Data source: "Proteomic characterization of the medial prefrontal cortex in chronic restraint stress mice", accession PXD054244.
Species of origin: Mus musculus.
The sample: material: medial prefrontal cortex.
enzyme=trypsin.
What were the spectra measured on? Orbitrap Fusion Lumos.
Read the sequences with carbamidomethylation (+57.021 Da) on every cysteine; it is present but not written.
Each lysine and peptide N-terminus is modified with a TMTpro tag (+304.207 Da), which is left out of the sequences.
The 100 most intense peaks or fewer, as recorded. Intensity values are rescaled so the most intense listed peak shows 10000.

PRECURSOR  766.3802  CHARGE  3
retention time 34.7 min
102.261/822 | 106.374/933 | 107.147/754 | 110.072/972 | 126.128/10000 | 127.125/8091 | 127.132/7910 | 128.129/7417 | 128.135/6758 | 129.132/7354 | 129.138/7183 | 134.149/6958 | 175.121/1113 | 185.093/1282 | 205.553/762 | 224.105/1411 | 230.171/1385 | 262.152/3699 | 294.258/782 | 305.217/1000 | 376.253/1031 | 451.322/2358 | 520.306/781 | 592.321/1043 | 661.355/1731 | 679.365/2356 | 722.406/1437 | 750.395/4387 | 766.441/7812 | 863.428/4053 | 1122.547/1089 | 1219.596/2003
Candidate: ASESAPSGSPSATPLEFDSR, probability 0.90
Calculated mass: 2296.1144 Da; Intensity explained: 82%; Bond coverage: 9 of 19; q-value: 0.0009; Order not fixed by the main ion series: S2-E3, P6-S9, S11-T13, P14-D18
Peak annotations: 126.128: reporter ion; 127.125: reporter ion; 127.132: reporter ion; 128.129: reporter ion; 128.135: reporter ion; 129.132: reporter ion; 129.138: reporter ion; 134.149: reporter ion; 175.121: y1; 185.093: int PS; 262.152: y2; 305.217: intact tag; 376.253: b1; 592.321: b3; 661.355: b4-18; 679.365: b4; 722.406: a5; 750.395: b5; 863.428: y7; 1122.547: y10; 1219.596: y11